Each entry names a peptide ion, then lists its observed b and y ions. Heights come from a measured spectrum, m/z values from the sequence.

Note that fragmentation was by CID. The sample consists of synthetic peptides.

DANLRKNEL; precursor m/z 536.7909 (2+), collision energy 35
187.071[0.02] (b2),
252.145[0.01] (y4^2+),
261.145[0.01] (y2),
301.114[0.05] (b3),
330.195[0.01] (y5^2+),
349.701[0.03] (b6^2+),
375.187[0.02] (y3),
386.737[0.02] (y6^2+),
406.722[0.10] (b7^2+),
414.198[0.09] (b4),
443.759[0.16] (y7^2+),
471.244[0.54] (b8^2+),
479.277[1.00] (y8^2+),
503.282[0.05] (y4),
570.299[0.07] (b5),
659.383[0.08] (y5),
698.394[0.13] (b6),
772.468[0.06] (y6),
812.437[0.05] (b7),
886.510[0.04] (y7),
941.480[0.01] (b8)

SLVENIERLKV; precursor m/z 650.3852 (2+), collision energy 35
201.123[0.13] (b2),
246.181[0.11] (y2),
300.192[0.14] (b3),
359.265[0.05] (y3),
379.250[0.01] (y6^2+),
429.234[0.09] (b4),
436.272[0.06] (y7^2+),
471.256[0.12] (b8^2+),
500.793[0.24] (y8^2+),
515.366[0.28] (y4),
543.277[0.12] (b5),
550.327[0.52] (y9^2+),
591.846[0.36] (b10^2+),
606.869[0.10] (y10^2+),
644.409[0.17] (y5),
656.361[0.05] (b6),
757.493[0.17] (y6),
785.404[0.03] (b7),
871.536[0.33] (y7),
941.505[0.30] (b8),
1000.579[0.33] (y8),
1054.589[1.00] (b9),
1099.647[0.10] (y9),
1182.684[0.03] (b10)

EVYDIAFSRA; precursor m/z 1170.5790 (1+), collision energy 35
333.188[0.01] (y3),
392.182[0.01] (b3),
480.257[0.02] (y4),
507.209[0.02] (b4),
551.294[0.04] (y5),
620.293[0.02] (b5),
664.378[1.00] (y6),
691.330[0.03] (b6),
779.405[0.05] (y7),
838.398[0.02] (b7),
925.430[0.02] (b8),
942.468[0.02] (y8),
1041.536[0.19] (y9),
1081.531[0.24] (b9)

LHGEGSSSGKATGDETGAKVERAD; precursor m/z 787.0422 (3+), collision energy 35
251.150[0.08] (b2),
291.138[0.01] (b6^2+),
295.151[0.01] (y5^2+),
308.172[0.01] (b3),
359.198[0.01] (y6^2+),
361.183[0.02] (y3),
378.170[0.01] (b8^2+),
394.717[0.01] (y7^2+),
423.227[0.01] (y8^2+),
437.214[0.02] (b4),
473.751[0.05] (y9^2+),
490.226[0.03] (y4),
494.236[0.01] (b5),
506.246[0.01] (b11^2+),
538.273[0.05] (y10^2+),
581.268[0.02] (b6),
585.281[0.01] (b13^2+),
589.294[0.07] (y5),
595.786[0.01] (y11^2+),
624.297[0.02] (y12^2+),
642.794[0.03] (b14^2+),
668.300[0.01] (b7),
674.821[0.03] (y13^2+),
707.316[0.02] (b15^2+),
710.339[0.04] (y14^2+),
717.389[0.04] (y6),
755.332[0.03] (b8),
757.840[0.02] (b16^2+),
788.426[0.01] (y7),
802.897[0.03] (y16^2+),
812.353[0.01] (b9),
821.869[0.02] (b18^2+),
845.448[0.05] (y8),
846.413[0.06] (y17^2+),
885.916[0.03] (b19^2+),
889.929[0.06] (y18^2+),
933.445[0.04] (y19^2+),
935.451[0.02] (b20^2+),
940.448[0.01] (b10),
946.495[0.04] (y9),
961.956[0.18] (y20^2+),
999.972[0.02] (b21^2+),
1011.485[0.01] (b11),
1026.477[0.07] (y21^2+),
1054.988[1.00] (y22^2+),
1075.538[0.05] (y10),
1112.533[0.01] (b12),
1113.541[0.01] (b23^2+),
1123.518[0.01] (y23^2+),
1169.555[0.01] (b13),
1190.565[0.01] (y11),
1247.586[0.02] (y12),
1284.582[0.02] (b14),
1348.634[0.02] (y13),
1413.624[0.02] (b15),
1419.671[0.02] (y14),
1514.672[0.01] (b16),
1547.766[0.01] (y15),
1571.693[0.01] (b17),
1604.787[0.01] (y16),
1642.730[0.01] (b18),
1691.819[0.01] (y17)

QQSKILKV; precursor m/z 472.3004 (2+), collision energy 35
246.181[0.32] (y2),
257.124[0.09] (b2),
293.171[0.01] (b5^2+),
300.726[0.01] (y5^2+),
344.156[0.04] (b3),
344.242[0.04] (y6^2+),
359.265[0.16] (y3),
408.271[0.08] (y7^2+),
413.761[1.00] (b7^2+),
472.251[0.02] (b4),
472.349[0.02] (y4),
585.336[0.02] (b5),
600.444[0.04] (y5),
687.476[0.33] (y6),
698.420[0.13] (b6),
815.535[0.01] (y7),
826.515[0.02] (b7)

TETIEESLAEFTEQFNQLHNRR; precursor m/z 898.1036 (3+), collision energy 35
331.220[0.01] (y2),
332.145[0.04] (b3),
348.207[0.01] (y5^2+),
412.236[0.02] (y6^2+),
445.229[0.02] (b4),
445.263[0.02] (y3),
469.257[0.04] (y7^2+),
574.272[0.02] (b5),
582.322[0.02] (y4),
606.821[0.05] (y9^2+),
671.342[0.09] (y10^2+),
695.406[0.03] (y5),
703.314[0.03] (b6),
721.866[0.07] (y11^2+),
790.346[0.04] (b7),
795.400[0.17] (y12^2+),
823.465[0.08] (y6),
859.922[0.26] (y13^2+),
937.507[0.01] (y7),
951.982[0.26] (y15^2+),
974.468[0.02] (b9),
995.498[0.43] (y16^2+),
1060.019[0.59] (y17^2+),
1084.576[0.02] (y8),
1103.510[0.10] (b10),
1124.524[1.00] (b19^2+),
1124.541[1.00] (y18^2+),
1181.083[0.35] (y19^2+),
1181.545[0.35] (b20^2+),
1212.635[0.02] (y9),
1231.607[0.86] (y20^2+),
1259.596[0.05] (b21^2+),
1296.128[0.02] (y21^2+),
1341.677[0.01] (y10),
1351.626[0.01] (b12),
1442.725[0.01] (y11),
1589.793[0.01] (y12),
1608.728[0.01] (b14)

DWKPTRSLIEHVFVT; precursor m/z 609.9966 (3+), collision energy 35
219.134[0.10] (y2),
264.134[0.01] (b4^2+),
302.114[0.04] (b2),
366.190[0.02] (y6^2+),
366.202[0.02] (y3),
430.208[0.02] (b3),
436.225[0.01] (b7^2+),
465.271[0.01] (y4),
479.274[0.03] (y8^2+),
492.767[0.02] (b8^2+),
522.790[0.07] (y9^2+),
527.261[0.01] (b4),
549.309[0.02] (b9^2+),
600.840[0.25] (y10^2+),
602.330[0.02] (y5),
613.830[0.01] (b10^2+),
628.309[0.01] (b5),
651.364[0.01] (y11^2+),
682.359[0.45] (b11^2+),
699.891[0.37] (y12^2+),
731.894[0.81] (b12^2+),
763.938[0.22] (y13^2+),
784.410[0.01] (b6),
805.428[1.00] (b13^2+),
844.456[0.02] (y7),
854.962[0.42] (b14^2+),
856.978[0.01] (y14^2+),
871.442[0.01] (b7),
957.540[0.01] (y8),
984.526[0.01] (b8),
1044.572[0.01] (y9),
1097.610[0.01] (b9),
1200.674[0.01] (y10),
1226.653[0.01] (b10),
1301.721[0.01] (y11),
1363.712[0.01] (b11)

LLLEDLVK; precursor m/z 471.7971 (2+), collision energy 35
147.113[0.01] (y1),
227.175[0.29] (b2),
246.181[0.01] (y2),
302.171[0.01] (y5^2+),
340.259[0.03] (b3),
358.713[0.02] (y6^2+),
359.265[0.01] (y3),
415.255[0.01] (y7^2+),
584.329[0.01] (b5),
603.335[0.11] (y5),
697.413[0.01] (b6),
716.419[1.00] (y6),
796.482[0.03] (b7),
829.503[0.04] (y7)

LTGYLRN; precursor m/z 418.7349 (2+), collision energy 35
133.061[0.02] (y1),
215.139[0.31] (b2),
272.160[0.02] (b3),
283.158[0.01] (y4^2+),
289.162[0.06] (y2),
311.669[0.01] (y5^2+),
352.708[0.06] (b6^2+),
362.193[0.07] (y6^2+),
402.246[0.14] (y3),
435.224[0.04] (b4),
548.308[0.05] (b5),
565.309[0.05] (y4),
622.331[1.00] (y5),
704.409[0.07] (b6),
723.378[0.12] (y6)

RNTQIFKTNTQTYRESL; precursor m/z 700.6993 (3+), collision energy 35
219.134[0.02] (y2),
252.642[0.01] (y4^2+),
271.151[0.03] (b2),
307.174[0.02] (b5^2+),
334.174[0.01] (y5^2+),
348.177[0.01] (y3),
372.199[0.05] (b3),
495.280[0.31] (b8^2+),
499.251[0.14] (y8^2+),
500.258[0.33] (b4),
504.278[0.21] (y4),
552.301[0.38] (b9^2+),
556.273[0.10] (y9^2+),
602.825[0.12] (b10^2+),
606.796[0.08] (y10^2+),
613.342[0.75] (b5),
667.341[0.40] (y5),
670.844[0.27] (y11^2+),
717.378[0.05] (b12^2+),
744.378[0.17] (y12^2+),
760.410[1.00] (b6),
768.389[0.64] (y6),
800.920[0.04] (y13^2+),
876.961[0.05] (b14^2+),
888.505[0.63] (b7),
896.447[0.46] (y7),
915.473[0.06] (y15^2+),
941.482[0.11] (b15^2+),
972.495[0.13] (y16^2+),
984.998[0.04] (b16^2+),
989.553[0.05] (b8),
997.495[0.41] (y8),
1103.596[0.04] (b9),
1111.538[0.35] (y9),
1204.643[0.01] (b10),
1212.585[0.33] (y10),
1340.680[0.03] (y11),
1487.749[0.01] (y12),
1728.891[0.01] (y14)

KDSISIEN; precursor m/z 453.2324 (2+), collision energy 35
133.061[0.13] (y1),
244.129[0.27] (b2),
262.103[0.20] (y2),
266.142[0.01] (b5^2+),
331.161[0.08] (b3),
375.187[0.10] (y3),
387.206[0.07] (b7^2+),
444.245[0.38] (b4),
462.219[0.31] (y4),
531.277[0.12] (b5),
575.304[0.04] (y5),
644.361[0.57] (b6),
662.336[0.02] (y6),
773.404[1.00] (b7),
777.362[0.40] (y7)

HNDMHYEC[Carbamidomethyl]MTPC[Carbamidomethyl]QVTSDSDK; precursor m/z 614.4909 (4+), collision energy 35
175.090[0.01] (y3^2+),
184.072[0.01] (b3^2+),
212.417[0.01] (b5^3+),
252.109[0.01] (b2),
262.140[0.01] (y2),
266.771[0.01] (b6^3+),
276.119[0.01] (y5^2+),
318.121[0.01] (b5^2+),
326.643[0.04] (y6^2+),
349.172[0.02] (y3),
363.129[0.02] (b8^3+),
367.136[0.05] (b3),
376.177[0.03] (y7^2+),
406.809[0.01] (b9^3+),
440.206[0.13] (y8^2+),
440.492[0.13] (b10^3+),
464.174[0.06] (b7^2+),
464.199[0.06] (y4),
472.842[0.03] (b11^3+),
498.177[0.01] (b4),
520.222[0.15] (y9^2+),
526.186[0.13] (b12^3+),
544.190[0.06] (b8^2+),
551.231[0.19] (y5),
568.748[0.58] (y10^2+),
568.872[0.58] (b13^3+),
601.895[1.00] (b14^3+),
609.710[0.01] (b9^2+),
619.272[0.01] (y11^2+),
635.578[0.16] (b15^3+),
652.278[0.79] (y6),
653.262[0.21] (y16^3+),
660.234[0.83] (b10^2+),
664.588[0.01] (b16^3+),
684.792[0.02] (y12^2+),
696.943[0.01] (y17^3+),
702.931[0.01] (b17^3+),
708.760[0.02] (b11^2+),
735.285[0.01] (y18^3+),
751.347[0.29] (y7),
764.807[0.03] (y13^2+),
773.299[0.03] (y19^3+),
788.775[0.13] (b12^2+),
798.299[0.01] (b6),
829.329[0.02] (y14^2+),
852.805[0.36] (b13^2+),
879.405[0.12] (y8),
902.339[0.05] (b14^2+),
927.341[0.01] (b7),
979.390[0.01] (y16^2+),
996.379[0.01] (b16^2+),
1039.436[0.01] (y9),
1044.910[0.01] (y17^2+),
1053.892[0.01] (b17^2+),
1087.372[0.01] (b8),
1136.489[0.03] (y10),
1218.412[0.01] (b9),
1237.536[0.01] (y11),
1576.544[0.01] (b12)

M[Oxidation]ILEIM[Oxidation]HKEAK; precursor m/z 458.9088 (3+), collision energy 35
147.113[0.02] (y1),
218.150[0.08] (y2),
238.147[0.01] (y4^2+),
261.127[0.07] (b2),
306.677[0.01] (y5^2+),
347.193[0.01] (y3),
374.211[0.04] (b3),
380.195[0.02] (y6^2+),
436.737[0.08] (y7^2+),
450.720[0.04] (b7^2+),
475.287[0.01] (y4),
501.258[0.14] (y8^2+),
503.253[0.02] (b4),
514.767[0.01] (b8^2+),
557.800[1.00] (y9^2+),
579.288[0.12] (b9^2+),
612.346[0.01] (y5),
614.342[0.12] (y10^2+),
614.807[0.12] (b10^2+),
616.337[0.02] (b5),
759.382[0.01] (y6),
763.373[0.01] (b6),
872.466[0.01] (y7),
1001.508[0.01] (y8),
1028.527[0.01] (b8)

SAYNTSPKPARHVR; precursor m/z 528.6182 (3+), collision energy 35
159.076[0.03] (b2),
175.119[0.06] (y1),
206.127[0.01] (y3^2+),
274.187[0.01] (y2),
284.177[0.01] (y4^2+),
322.140[0.05] (b3),
368.222[0.07] (y6^2+),
411.246[0.02] (y3),
432.270[0.02] (y7^2+),
436.183[0.03] (b4),
480.796[0.32] (y8^2+),
509.254[0.05] (b10^2+),
524.312[0.04] (y9^2+),
537.230[0.02] (b5),
567.347[0.01] (y4),
574.836[0.54] (y10^2+),
624.262[0.12] (b6),
631.857[0.97] (y11^2+),
638.385[0.01] (y5),
655.834[0.01] (b12^2+),
705.368[0.25] (b13^2+),
713.389[1.00] (y12^2+),
735.437[0.01] (y6),
748.908[0.03] (y13^2+),
849.410[0.01] (b8),
863.532[0.01] (y7),
946.463[0.01] (b9),
960.585[0.01] (y8),
1017.500[0.01] (b10),
1047.617[0.01] (y9),
1148.665[0.01] (y10),
1173.601[0.01] (b11)